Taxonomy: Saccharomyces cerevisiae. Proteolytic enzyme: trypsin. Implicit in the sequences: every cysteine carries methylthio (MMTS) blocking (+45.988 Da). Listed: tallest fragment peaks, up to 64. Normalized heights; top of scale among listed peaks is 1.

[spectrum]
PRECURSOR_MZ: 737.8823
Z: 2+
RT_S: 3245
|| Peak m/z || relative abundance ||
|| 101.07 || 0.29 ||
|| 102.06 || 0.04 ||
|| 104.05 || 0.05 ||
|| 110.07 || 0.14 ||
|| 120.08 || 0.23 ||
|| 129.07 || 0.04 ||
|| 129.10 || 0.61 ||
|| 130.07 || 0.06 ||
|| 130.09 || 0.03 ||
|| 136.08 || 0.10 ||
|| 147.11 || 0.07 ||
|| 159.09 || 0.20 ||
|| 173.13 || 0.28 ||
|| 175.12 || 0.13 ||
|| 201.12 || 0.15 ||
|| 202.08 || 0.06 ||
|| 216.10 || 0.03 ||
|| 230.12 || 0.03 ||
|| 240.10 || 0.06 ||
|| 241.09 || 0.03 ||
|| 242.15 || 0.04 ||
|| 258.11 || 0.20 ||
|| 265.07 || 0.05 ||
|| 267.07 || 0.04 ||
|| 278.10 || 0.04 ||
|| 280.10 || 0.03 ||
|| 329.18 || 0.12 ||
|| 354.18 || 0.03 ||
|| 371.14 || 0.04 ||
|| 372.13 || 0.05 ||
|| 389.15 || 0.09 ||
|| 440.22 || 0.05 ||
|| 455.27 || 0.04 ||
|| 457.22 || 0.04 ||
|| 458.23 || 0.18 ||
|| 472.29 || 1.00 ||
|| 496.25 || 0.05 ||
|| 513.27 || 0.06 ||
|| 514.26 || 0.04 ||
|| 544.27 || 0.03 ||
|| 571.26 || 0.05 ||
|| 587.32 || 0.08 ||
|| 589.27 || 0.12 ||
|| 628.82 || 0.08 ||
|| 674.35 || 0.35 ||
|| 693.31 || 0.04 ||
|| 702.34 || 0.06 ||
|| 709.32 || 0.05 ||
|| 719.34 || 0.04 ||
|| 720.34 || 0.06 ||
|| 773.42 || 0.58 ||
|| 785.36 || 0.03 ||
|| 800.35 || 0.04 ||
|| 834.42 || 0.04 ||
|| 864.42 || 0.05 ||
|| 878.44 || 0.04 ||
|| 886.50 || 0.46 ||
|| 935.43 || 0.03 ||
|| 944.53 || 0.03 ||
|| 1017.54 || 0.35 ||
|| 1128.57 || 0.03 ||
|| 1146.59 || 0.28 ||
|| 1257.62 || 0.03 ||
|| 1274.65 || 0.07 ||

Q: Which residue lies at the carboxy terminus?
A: Residue: arginine (R).

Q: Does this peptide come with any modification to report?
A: No modification to report.

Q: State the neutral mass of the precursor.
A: 1473.750 Da, where the mass equals 2 times (m/z − 1.00728).

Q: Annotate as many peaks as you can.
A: 101.07 imm Q, 102.06 imm E, 104.05 imm M, 173.13 a2, 175.12 y1, 201.12 b2, 230.12 internal QE-28, 240.10 internal QE-18, 242.15 internal LQ, 258.11 internal QE, 329.18 b3, 371.14 internal QEM-18, 389.15 internal QEM, 440.22 b4-18, 455.27 y4-17, 458.23 b4, 472.29 y4, 571.26 b5-18, 587.32 y5, 589.27 b5, 628.82 y11-18^2, 674.35 y6, 773.42 y7, 886.50 y8, 1017.54 y9, 1146.59 y10, 1257.62 y11-17, 1274.65 y11

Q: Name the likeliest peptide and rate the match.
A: SLQEMIVSDPSLR (secure)

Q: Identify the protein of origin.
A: Peptide chain release factor 1, mitochondrial (MRF1, P30775), residues 107 to 119.